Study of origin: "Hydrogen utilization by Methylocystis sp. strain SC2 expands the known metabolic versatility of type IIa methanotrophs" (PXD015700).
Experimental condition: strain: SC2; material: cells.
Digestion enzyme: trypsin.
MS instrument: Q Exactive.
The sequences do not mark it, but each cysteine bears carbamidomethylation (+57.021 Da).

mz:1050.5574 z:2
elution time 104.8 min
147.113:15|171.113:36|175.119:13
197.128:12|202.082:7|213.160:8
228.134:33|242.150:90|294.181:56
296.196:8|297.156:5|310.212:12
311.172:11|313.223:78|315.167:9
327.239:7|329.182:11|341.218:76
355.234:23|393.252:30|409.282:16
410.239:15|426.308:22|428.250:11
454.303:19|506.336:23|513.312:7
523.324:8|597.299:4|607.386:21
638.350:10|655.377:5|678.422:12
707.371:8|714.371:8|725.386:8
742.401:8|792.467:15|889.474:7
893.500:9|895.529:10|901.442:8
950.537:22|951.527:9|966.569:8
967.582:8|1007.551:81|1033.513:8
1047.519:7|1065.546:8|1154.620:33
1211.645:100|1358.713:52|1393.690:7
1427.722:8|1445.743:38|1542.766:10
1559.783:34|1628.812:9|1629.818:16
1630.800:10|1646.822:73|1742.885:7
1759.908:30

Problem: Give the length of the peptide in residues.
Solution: 21 residues.

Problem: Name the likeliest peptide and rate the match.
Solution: LGAVLSNSFGFGGTNATLVFK
ID confidence: 99%

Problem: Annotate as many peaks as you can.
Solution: y1 = 147.11, b2 = 171.11, internal SN = 202.08, internal VL = 213.16, internal GAV = 228.13, b3 = 242.15, y2 = 294.18, internal LSN-H2O = 297.16, a4 = 313.22, internal LSN = 315.17, b4 = 341.22, y3 = 393.25, a5 = 426.31, b5 = 454.30, y4 = 506.34, b6-H2O = 523.32, y5 = 607.39, b7-NH3 = 638.35, b7 = 655.38, y6 = 678.42, y14-H2O++ = 714.37, b8-NH3 = 725.39, b8 = 742.40, y7 = 792.47, b9 = 889.47, y8 = 893.50, y9 = 950.54, y10 = 1007.55, y11 = 1154.62, y12 = 1211.65, y13 = 1358.71, y14-H2O = 1427.72, y14 = 1445.74, y15-NH3 = 1542.77, y15 = 1559.78, y16-H2O = 1628.81, y16-H2O isotope = 1629.82, y16 = 1646.82, y17-NH3 = 1742.89, y17 = 1759.91

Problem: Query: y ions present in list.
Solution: y1, y2, y3, y4, y5, y6, y7, y8, y9, y10, y11, y12, y13, y14, y15, y16 and y17.

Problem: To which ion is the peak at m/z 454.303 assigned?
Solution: The peak at m/z 454.303 is the ion b5, which here means the first 5 residues (LGAVL), charge 1+.

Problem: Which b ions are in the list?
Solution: b2, b3, b4, b5, b7, b8 and b9.

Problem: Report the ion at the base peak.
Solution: That peak, m/z 1211.645, is y12: the last 12 residues (GFGGTNATLVFK), charge 1+.